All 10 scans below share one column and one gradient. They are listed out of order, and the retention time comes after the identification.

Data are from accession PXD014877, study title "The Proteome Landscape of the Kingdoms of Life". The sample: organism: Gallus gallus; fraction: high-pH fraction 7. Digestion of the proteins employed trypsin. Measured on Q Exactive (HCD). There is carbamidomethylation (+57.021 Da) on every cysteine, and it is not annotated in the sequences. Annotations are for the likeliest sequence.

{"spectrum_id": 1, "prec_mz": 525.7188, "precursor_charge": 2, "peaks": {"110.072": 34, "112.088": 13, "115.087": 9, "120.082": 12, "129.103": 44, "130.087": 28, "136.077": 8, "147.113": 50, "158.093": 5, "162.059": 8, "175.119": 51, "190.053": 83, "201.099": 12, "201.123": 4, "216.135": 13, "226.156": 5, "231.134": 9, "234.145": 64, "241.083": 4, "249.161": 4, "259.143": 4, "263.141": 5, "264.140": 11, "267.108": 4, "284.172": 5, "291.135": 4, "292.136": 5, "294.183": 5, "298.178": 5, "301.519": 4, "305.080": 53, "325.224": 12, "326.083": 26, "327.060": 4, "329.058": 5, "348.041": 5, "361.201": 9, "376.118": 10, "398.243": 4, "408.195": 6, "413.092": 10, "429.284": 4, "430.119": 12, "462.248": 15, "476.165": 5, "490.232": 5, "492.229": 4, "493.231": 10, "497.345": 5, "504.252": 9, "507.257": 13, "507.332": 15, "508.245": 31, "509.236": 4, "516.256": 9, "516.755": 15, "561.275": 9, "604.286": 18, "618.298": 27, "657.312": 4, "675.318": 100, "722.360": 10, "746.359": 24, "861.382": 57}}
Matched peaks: Imm-R-NH3 (112.088); y1-NH3 (158.093); a1 (162.059); y1 (175.119); b1 (190.053); b2-CH4SO (241.083); b2 (305.080); b3 (376.118); y5 (504.252); y6 (561.275); y7 (618.298); y8-H2O (657.312); y8 (675.318); y9 (746.359); y10 (861.382)
Candidates:
#1 (+42.01)-M(+15.99)DAGGGGGQSR [0.99]
Elution time: 21.3 minutes

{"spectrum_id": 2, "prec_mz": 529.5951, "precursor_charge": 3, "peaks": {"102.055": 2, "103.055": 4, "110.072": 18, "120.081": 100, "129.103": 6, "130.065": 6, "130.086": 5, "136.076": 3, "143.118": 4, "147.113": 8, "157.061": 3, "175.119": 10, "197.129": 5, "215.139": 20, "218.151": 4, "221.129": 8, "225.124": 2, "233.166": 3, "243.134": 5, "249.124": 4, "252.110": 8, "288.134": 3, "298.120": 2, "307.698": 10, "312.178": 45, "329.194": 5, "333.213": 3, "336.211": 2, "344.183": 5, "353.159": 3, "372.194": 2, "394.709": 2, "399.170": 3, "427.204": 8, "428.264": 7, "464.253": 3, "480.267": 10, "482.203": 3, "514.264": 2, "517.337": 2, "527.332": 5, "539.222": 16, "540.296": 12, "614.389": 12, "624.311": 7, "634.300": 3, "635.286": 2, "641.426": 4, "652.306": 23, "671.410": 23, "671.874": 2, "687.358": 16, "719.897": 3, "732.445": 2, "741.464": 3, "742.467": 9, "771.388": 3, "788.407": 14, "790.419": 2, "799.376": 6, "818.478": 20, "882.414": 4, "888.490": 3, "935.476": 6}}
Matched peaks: Imm-E (102.055); Imm-H (110.072); Imm-F (120.081); y1 (175.119); int. FT-CO (221.129); int. FT (249.124); b2 (252.110); y2 (312.178); y5²⁺ (344.183); b3 (353.159); y6²⁺ (394.709); y3 (427.204); b4 (482.203); b5 (539.222); y4 (540.296); a6 (624.311); b6-H2O (634.300); b6-NH3 (635.286); b6 (652.306); y5 (687.358); y6-NH3 (771.388); y6 (788.407); b7 (799.376); b8-H2O (882.414); y7 (935.476)
Candidates:
#1 HNTEGIFTFIDHR [0.99]
Elution time: 122.9 minutes

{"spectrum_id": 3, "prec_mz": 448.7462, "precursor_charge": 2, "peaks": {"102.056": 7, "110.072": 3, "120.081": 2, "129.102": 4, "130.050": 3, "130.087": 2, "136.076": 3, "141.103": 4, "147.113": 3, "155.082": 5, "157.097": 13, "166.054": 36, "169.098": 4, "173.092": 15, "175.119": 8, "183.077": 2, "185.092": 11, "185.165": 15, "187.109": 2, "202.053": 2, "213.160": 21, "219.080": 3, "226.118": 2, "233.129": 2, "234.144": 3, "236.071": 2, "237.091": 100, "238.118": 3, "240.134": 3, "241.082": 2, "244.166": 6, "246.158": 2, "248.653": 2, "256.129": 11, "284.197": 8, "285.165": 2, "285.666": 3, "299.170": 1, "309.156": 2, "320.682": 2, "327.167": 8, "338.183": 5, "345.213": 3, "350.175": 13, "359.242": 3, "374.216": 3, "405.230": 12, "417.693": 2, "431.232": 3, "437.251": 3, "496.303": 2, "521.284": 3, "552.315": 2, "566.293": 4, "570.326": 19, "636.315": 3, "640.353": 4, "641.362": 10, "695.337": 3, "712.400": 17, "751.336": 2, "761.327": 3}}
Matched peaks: y1-H2O (129.102); y1-NH3 (130.087); y1 (147.113); a2 (157.097); b2 (185.092); b3-H2O (238.118); int. PAA (240.134); y2 (244.166); b3 (256.129); y5²⁺ (285.666); a4 (299.170); b4-H2O (309.156); b4 (327.167); y3 (345.213); y8²⁺ (405.230); y5-H2O (552.315); int. PAAPQT (566.293); y5 (570.326); y6 (641.362); y7 (712.400)
Candidates:
#1 SPAAPQTPK [0.99]
Elution time: 30.1 minutes

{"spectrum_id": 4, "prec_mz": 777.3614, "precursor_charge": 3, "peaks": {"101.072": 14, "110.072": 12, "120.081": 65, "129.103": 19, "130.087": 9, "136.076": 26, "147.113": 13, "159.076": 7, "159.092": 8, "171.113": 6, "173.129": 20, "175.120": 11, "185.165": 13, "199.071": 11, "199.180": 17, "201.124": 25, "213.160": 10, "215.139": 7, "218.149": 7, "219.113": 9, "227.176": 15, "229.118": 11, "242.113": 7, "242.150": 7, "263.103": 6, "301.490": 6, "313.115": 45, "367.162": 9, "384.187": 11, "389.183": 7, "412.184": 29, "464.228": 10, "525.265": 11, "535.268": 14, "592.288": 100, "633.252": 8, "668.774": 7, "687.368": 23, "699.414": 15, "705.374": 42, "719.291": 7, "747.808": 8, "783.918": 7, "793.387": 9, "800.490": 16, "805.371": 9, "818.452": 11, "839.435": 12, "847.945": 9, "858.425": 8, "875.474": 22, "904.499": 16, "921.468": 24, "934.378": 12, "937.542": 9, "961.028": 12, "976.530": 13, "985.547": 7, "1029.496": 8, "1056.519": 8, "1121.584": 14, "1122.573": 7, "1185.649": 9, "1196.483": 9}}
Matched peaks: Imm-F (120.081); y1 (175.120); a2 (199.180); b2 (227.176); int. LGA (242.150); y4 (464.228); y5 (535.268); y6 (592.288); y7-H2O (687.368); y7 (705.374); y8 (818.452); y9 (875.474); b8 (934.378); y10 (976.530); b10 (1196.483)
Candidates:
#1 LLSEM(+15.99)DNDFDSATGLLGATMGR [0.99]
Elution time: 170.5 minutes

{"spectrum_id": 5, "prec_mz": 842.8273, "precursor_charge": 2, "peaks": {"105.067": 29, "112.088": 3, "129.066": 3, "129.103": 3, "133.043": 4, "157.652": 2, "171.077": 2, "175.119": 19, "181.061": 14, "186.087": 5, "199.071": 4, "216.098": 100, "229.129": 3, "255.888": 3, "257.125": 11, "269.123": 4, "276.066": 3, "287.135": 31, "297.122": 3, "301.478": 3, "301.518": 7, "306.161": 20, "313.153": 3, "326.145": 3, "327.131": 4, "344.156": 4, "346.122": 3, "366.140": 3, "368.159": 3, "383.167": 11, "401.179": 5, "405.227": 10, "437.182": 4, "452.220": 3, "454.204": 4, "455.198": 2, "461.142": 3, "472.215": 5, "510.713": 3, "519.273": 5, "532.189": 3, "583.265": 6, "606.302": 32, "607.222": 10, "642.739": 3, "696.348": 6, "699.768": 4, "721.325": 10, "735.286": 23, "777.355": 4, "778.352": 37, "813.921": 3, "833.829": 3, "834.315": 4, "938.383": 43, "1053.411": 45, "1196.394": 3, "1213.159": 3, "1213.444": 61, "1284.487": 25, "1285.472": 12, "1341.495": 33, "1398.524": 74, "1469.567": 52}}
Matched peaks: Imm-R-NH3 (112.088); int. AG (129.066); Imm-C(cam) (133.043); y1 (175.119); int. AGG (186.087); b2-NH3 (199.071); b2 (216.098); int. QAG (257.125); b3-H2O (269.123); int. CD (276.066); b3 (287.135); y2 (306.161); b4-H2O (326.145); b4-NH3 (327.131); b4 (344.156); b5-H2O (383.167); b5 (401.179); y3 (405.227); b6-H2O (454.204); b6 (472.215); y4 (519.273); y5 (606.302); y10²⁺ (607.222); y11²⁺ (642.739); y13²⁺ (699.768); y6 (721.325); y14²⁺ (735.286); y7 (778.352); precursor-H2O²⁺ (833.829); precursor-NH3²⁺ (834.315); y8 (938.383); y9 (1053.411); y10-NH3 (1196.394); y10 (1213.444); y11 (1284.487); y12 (1341.495); y13 (1398.524); y14 (1469.567)
Candidates:
#1 SQAGGACDCGDSNVMR [0.99]
Elution time: 39.9 minutes

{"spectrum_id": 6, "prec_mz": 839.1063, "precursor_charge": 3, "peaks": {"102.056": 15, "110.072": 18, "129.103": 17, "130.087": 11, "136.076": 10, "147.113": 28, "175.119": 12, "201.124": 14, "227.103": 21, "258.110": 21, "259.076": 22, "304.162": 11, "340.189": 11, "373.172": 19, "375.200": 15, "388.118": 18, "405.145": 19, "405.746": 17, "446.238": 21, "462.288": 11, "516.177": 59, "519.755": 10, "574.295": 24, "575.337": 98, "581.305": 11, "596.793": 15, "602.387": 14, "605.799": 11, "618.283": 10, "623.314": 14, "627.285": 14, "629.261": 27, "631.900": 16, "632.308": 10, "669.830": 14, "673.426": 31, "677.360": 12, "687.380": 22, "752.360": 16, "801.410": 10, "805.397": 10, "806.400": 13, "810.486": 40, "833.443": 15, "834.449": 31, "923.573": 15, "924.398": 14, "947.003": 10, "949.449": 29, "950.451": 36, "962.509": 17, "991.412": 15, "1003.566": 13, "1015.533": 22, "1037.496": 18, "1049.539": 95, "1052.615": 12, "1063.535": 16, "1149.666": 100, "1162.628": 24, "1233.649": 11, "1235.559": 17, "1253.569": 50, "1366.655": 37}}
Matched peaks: Imm-E (102.056); Imm-H (110.072); y1-H2O (129.103); y1-NH3 (130.087); y1 (147.113); b2 (201.124); int. PE (227.103); int. ELP (340.189); b4 (373.172); y8²⁺ (405.746); y9²⁺ (462.288); y11²⁺ (575.337); y6 (602.387); b12-H2O²⁺ (618.283); b6 (623.314); b12²⁺ (627.285); y7 (673.426); b7 (752.360); y23³⁺ (801.410); y8 (810.486); y9 (923.573); y18²⁺ (947.003); y19²⁺ (1015.533); b10 (1037.496); y10 (1052.615); y11 (1149.666); b12-H2O (1235.559); b12 (1253.569); b13 (1366.655)
Candidates:
#1 ISGDIHEGDLSELPELHALTAGLK [0.99]
Elution time: 171.8 minutes

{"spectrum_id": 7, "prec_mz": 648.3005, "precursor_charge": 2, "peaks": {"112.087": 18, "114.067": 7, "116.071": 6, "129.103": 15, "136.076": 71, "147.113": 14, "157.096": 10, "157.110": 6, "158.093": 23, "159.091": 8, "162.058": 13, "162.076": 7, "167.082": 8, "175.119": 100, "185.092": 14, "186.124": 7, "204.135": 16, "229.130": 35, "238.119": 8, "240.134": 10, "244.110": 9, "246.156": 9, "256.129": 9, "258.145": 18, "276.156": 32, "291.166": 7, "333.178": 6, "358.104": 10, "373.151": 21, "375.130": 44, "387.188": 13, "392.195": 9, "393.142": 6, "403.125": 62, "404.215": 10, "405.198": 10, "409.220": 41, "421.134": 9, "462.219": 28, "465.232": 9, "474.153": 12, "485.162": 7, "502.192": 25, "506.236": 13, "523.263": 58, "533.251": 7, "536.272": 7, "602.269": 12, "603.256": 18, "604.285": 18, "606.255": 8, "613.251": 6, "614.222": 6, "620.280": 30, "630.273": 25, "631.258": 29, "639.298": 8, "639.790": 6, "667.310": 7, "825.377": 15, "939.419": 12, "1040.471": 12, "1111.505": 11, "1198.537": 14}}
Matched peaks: y1-H2O (129.103); y1 (147.113); a2 (157.096); b2-H2O (167.082); b2 (185.092); y2-H2O (186.124); y2 (204.135); b3-H2O (238.119); b3 (256.129); y3 (291.166); y5 (465.232); y6 (536.272); precursor-H2O²⁺ (639.298); precursor-NH3²⁺ (639.790); y7 (667.310); y9 (825.377); y10 (939.419); y11 (1040.471); y12 (1111.505); y13 (1198.537)
Candidates:
#1 PSATNGTMASSSGK [0.99]
Elution time: 24.6 minutes

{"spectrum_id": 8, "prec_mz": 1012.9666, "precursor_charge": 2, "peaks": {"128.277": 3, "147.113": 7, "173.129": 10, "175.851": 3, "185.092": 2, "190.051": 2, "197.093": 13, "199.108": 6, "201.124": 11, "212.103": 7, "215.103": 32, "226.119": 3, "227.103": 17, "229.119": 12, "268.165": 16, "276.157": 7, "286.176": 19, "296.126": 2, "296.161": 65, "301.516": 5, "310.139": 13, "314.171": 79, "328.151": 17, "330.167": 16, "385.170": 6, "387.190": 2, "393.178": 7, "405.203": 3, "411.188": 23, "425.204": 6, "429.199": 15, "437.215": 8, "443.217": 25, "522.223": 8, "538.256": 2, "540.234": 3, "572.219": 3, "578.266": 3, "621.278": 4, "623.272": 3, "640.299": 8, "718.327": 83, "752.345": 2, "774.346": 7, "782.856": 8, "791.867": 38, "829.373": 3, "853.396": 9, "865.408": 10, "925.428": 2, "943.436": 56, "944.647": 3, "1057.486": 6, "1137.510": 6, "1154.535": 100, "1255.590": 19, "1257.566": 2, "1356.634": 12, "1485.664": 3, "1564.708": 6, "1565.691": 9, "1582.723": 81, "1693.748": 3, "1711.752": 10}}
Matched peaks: y1 (147.113); int. TV-CO (173.129); int. PS (185.092); b2-H2O (197.093); int. TP (199.108); int. TV (201.124); int. PN (212.103); b2 (215.103); int. PQ (226.119); int. EP (227.103); int. VE (229.119); y2 (276.157); a3 (286.176); b3-H2O (296.161); int. PET-H2O (310.139); b3 (314.171); int. PET (328.151); int. TVE (330.167); y3-H2O (387.190); y3 (405.203); b4-H2O (425.204); int. PETT (429.199); int. PNPQ (437.215); b4 (443.217); int. PSEEE (572.219); y5 (621.278); int. PETTPN (640.299); y6 (718.327); b7-H2O (752.345); y14-H2O²⁺ (782.856); y14²⁺ (791.867); b8-H2O (853.396); y8-H2O (925.428); y8 (943.436); y9 (1057.486); y10-NH3 (1137.510); y10 (1154.535); y11 (1255.590); y12 (1356.634); y13 (1485.664); y14-H2O (1564.708); y14-NH3 (1565.691); y14 (1582.723); y15-H2O (1693.748); y15 (1711.752)
Candidates:
#1 (+42.01)-ATVEPETTPNPQPSEEEK [0.99]
Elution time: 75.8 minutes

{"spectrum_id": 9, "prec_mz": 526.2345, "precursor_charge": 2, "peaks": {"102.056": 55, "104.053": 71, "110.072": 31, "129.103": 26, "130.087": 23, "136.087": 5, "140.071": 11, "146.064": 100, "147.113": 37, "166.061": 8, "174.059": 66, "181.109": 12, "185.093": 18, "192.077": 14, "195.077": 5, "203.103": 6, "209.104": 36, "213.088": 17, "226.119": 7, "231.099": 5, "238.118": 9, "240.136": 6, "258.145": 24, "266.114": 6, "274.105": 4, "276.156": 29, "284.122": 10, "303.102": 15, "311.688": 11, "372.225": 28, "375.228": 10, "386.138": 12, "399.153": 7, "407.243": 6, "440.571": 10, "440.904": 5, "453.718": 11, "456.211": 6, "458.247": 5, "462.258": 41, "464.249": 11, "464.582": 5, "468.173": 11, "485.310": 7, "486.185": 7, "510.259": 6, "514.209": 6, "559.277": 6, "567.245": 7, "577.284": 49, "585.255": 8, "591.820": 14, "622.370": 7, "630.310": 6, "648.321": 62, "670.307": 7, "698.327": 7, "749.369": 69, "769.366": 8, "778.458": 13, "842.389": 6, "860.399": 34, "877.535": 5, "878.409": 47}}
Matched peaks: Imm-E (102.056); Imm-M (104.053); y1-H2O (129.103); y1-NH3 (130.087); a1 (146.064); y1 (147.113); b1 (174.059); int. ET-CO (203.103); int. ET-H2O (213.088); int. ET (231.099); y2-H2O (258.145); int. ADS (274.105); y2 (276.156); b2 (303.102); y3 (375.228); b3-H2O (386.138); y4 (462.258); y5-H2O (559.277); y5 (577.284); y6-H2O (630.310); y6 (648.321); y7 (749.369); y8-H2O (860.399); y8 (878.409)
Candidates:
#1 (+42.01)-METADSVEK [0.99]
Elution time: 63.1 minutes

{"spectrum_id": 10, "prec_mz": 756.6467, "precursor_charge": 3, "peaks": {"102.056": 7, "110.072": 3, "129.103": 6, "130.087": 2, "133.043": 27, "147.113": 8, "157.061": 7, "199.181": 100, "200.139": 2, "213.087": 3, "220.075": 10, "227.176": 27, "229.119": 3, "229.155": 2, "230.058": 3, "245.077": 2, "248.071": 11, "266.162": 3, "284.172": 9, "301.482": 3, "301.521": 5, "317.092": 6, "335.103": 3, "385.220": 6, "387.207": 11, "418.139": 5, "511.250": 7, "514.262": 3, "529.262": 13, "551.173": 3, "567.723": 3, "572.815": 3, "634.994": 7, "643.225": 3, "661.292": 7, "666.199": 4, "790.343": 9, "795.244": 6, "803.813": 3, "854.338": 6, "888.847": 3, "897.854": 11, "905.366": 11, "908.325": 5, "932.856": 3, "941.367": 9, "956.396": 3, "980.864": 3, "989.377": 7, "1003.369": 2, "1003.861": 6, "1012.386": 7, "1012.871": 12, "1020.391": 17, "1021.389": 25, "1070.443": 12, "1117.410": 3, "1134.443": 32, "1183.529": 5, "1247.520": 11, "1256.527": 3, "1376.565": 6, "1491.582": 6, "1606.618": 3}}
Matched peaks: Imm-E (102.056); Imm-H (110.072); y1-H2O (129.103); y1-NH3 (130.087); Imm-C(cam) (133.043); y1 (147.113); a2 (199.181); int. CS-CO (220.075); b2 (227.176); int. CS-H2O (230.058); int. DE (245.077); int. CS (248.071); y2-H2O (266.162); y2 (284.172); int. CSS-H2O (317.092); int. CSS (335.103); y3 (385.220); b3 (387.207); y4 (514.262); y9²⁺ (567.723); y5 (661.292); y6 (790.343); y13²⁺ (803.813); y14²⁺ (854.338); y15-H2O²⁺ (888.847); y15²⁺ (897.854); y7 (905.366); y16-NH3²⁺ (932.856); y16²⁺ (941.367); y8-CH4SO (956.396); y8-NH3 (1003.369); y17-H2O²⁺ (1012.386); y17-NH3²⁺ (1012.871); y8 (1020.391); y17²⁺ (1021.389); y9-CH4SO (1070.443); y9-NH3 (1117.410); y9 (1134.443); y10-CH4SO (1183.529); y10 (1247.520); y11 (1376.565); y12 (1491.582); y13 (1606.618)
Candidates:
#1 LICSSTDDELNDDEM(+15.99)ETHK [0.99]
Elution time: 64.1 minutes